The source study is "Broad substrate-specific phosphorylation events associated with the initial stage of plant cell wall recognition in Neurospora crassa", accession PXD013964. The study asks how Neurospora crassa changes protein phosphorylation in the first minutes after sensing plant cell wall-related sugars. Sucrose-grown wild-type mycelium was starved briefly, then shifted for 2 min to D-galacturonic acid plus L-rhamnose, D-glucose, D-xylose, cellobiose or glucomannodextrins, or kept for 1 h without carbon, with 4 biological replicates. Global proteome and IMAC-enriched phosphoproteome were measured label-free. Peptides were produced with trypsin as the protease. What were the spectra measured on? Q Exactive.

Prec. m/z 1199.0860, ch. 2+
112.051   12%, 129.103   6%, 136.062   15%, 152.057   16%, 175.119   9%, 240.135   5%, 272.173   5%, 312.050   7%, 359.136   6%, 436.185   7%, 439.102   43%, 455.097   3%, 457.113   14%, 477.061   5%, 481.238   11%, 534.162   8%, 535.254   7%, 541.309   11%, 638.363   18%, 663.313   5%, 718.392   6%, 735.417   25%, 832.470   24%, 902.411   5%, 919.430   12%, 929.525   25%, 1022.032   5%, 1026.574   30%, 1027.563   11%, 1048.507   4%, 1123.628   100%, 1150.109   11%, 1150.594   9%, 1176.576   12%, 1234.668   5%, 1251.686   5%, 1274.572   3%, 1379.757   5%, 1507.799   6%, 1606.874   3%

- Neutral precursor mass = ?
  (m/z − 1.00728) × 2 = 2396.157 Da.

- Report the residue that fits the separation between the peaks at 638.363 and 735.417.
  Delta = 97.054; match: proline (P) (residue mass 97.053).

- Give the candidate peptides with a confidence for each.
  1) KEPGS[+79.9663]PDVQQQPPPPPPPPTAR, probability 99%

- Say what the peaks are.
  1123.628 -> y11, 1026.574 -> y10, 929.525 -> y9, 735.417 -> y7, 832.470 -> y8, 638.363 -> y6, 1176.576 -> b11-98, 481.238 -> b5-98, 541.309 -> y5, 175.119 -> y1, 534.162 -> internal PGS[+79.9663]PD, 718.392 -> y7-17, 1507.799 -> y14, 240.135 -> b2-18, 1234.668 -> y12-17, 1379.757 -> y13, 1251.686 -> y12, 1048.507 -> b10-98, 1606.874 -> y15